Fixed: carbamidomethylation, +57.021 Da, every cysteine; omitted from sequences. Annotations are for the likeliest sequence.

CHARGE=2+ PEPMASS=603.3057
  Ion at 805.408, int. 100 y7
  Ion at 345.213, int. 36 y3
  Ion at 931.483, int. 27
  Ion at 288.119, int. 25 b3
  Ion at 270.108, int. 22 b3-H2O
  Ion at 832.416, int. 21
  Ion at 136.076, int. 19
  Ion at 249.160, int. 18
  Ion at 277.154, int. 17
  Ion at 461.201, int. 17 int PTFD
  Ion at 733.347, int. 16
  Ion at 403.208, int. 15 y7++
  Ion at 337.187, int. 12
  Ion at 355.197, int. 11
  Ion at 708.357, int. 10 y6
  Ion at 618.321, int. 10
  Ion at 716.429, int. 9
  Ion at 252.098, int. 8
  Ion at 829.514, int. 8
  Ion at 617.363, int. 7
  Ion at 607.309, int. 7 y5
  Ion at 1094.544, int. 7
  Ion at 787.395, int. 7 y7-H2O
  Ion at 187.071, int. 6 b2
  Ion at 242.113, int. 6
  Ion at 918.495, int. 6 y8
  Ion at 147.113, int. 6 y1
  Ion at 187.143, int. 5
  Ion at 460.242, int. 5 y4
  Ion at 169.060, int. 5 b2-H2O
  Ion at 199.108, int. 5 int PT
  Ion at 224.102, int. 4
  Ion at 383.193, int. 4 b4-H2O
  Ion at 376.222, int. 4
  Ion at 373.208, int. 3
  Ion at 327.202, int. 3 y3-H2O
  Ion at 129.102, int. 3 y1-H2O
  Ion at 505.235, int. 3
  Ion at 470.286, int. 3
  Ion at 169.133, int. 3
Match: EGTLPTFDPTK
ID confidence: 0.99
Mods: none
Chemical formula: C54H84N12O19
Calculated mass: 1204.5976 Da
Intensity explained: 56%
Backbone bonds with an ion: 8 of 10
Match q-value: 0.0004
Organism: Homo sapiens

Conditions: Species of origin: Homo sapiens. Proteins were cut into peptides with trypsin. The instrument in this experiment was Orbitrap Exploris 240; ions were fragmented by HCD.